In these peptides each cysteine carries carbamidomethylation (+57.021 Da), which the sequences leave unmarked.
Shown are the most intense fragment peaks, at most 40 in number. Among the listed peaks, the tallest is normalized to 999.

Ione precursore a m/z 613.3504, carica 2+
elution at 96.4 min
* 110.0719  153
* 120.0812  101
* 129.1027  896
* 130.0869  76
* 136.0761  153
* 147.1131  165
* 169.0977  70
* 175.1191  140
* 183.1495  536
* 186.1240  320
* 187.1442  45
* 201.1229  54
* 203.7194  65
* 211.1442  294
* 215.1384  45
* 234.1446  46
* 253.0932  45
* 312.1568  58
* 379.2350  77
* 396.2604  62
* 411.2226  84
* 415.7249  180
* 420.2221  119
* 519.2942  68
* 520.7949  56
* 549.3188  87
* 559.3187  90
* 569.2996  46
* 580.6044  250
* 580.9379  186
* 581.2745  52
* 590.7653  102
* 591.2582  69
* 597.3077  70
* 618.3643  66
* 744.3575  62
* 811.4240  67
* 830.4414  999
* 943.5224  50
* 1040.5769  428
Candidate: GKPIPDVVWSK (prob. 99%)
PTMs: none
Chemical formula: C58H92N14O15
Monoisotopic mass: 1224.6867 Da
Mass error: -0.3 ppm
Matched intensity: 72%
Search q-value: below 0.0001
Fragment annotation: 830.4414 = y7, 129.1027 = y1-H2O, 183.1495 = int(PI-CO), 1040.5769 = y9, 186.1240 = b2, 211.1442 = int(PI), 415.7249 = y7^2, 147.1131 = y1, 420.2221 = y3, 411.2226 = int(PDVV), 379.2350 = b4-NH3, 130.0869 = y1-NH3, 169.0977 = b2-NH3, 597.3077 = int(PDVVW), 519.2942 = y4, 618.3643 = y5, 396.2604 = b4, 312.1568 = int(PDV), 520.7949 = y9^2, 943.5224 = y8, 234.1446 = y2

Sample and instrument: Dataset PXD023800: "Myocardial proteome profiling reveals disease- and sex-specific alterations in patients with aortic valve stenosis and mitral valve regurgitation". This sample is of Homo sapiens origin. Conditions of this sample: run type: pooled QC; method: Q Exactive HF-X, label-free data-dependent acquisition, unfractionated. Proteins were proteolysed with trypsin. Fragmentation | HCD.